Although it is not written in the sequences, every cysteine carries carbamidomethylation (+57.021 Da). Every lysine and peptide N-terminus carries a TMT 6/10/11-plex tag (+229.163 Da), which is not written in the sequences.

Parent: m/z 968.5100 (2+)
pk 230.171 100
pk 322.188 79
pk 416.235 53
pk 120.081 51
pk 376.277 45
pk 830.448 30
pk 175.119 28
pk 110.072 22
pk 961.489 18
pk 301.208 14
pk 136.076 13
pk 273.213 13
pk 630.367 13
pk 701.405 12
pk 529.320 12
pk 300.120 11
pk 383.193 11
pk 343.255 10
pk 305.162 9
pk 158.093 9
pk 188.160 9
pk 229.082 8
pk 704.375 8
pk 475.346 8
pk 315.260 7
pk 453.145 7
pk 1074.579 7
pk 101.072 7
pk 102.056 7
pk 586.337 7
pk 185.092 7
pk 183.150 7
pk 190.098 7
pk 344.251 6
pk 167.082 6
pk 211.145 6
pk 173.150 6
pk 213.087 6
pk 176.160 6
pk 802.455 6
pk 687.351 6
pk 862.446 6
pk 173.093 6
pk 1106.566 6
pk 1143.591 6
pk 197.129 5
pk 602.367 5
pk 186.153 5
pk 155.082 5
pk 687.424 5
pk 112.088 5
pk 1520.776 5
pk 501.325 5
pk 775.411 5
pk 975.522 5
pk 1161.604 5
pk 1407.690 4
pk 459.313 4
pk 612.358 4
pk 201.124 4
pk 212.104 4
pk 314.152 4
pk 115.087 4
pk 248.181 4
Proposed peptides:
#1 ADLTAEMISAPLGDFR | 99%
Mods: only the fixed ones | Precursor error: +4.1 ppm | Intensity explained: 70% | Bond coverage: 12 of 15 | Taxon: Mus musculus | Observed mass: 1935.005 Da | Order taken from the database: P11-D14
Matched peaks: 102.056 -> imm(E), 112.088 -> imm(R-NH3), 120.081 -> imm(F), 155.082 -> internal TA-H2O, 158.093 -> y1-NH3, 173.093 -> internal TA, 175.119 -> y1, 183.150 -> internal PL-CO, 201.124 -> internal IS, 211.145 -> internal PL, 230.171 -> cleaved tag, 273.213 -> a1, 301.208 -> b1, 305.162 -> y2-NH3, 322.188 -> y2, 383.193 -> internal PLGD, 416.235 -> b2, 501.325 -> a3, 529.320 -> b3, 612.358 -> b4-H2O, 630.367 -> b4, 687.351 -> y6-NH3, 701.405 -> b5, 704.375 -> y6, 775.411 -> y7, 802.455 -> a6, 830.448 -> b6, 862.446 -> y8, 961.489 -> b7, 975.522 -> y9, 1074.579 -> b8, 1106.566 -> y10, 1143.591 -> b9-H2O, 1161.604 -> b9, 1407.690 -> y13, 1520.776 -> y14

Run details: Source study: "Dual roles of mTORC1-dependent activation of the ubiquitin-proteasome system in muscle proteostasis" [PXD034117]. The sample is from Mus musculus. Sample conditions: material: skeletal muscle. Enzymatic digestion was performed using trypsin. Instrument of acquisition: Q Exactive HF.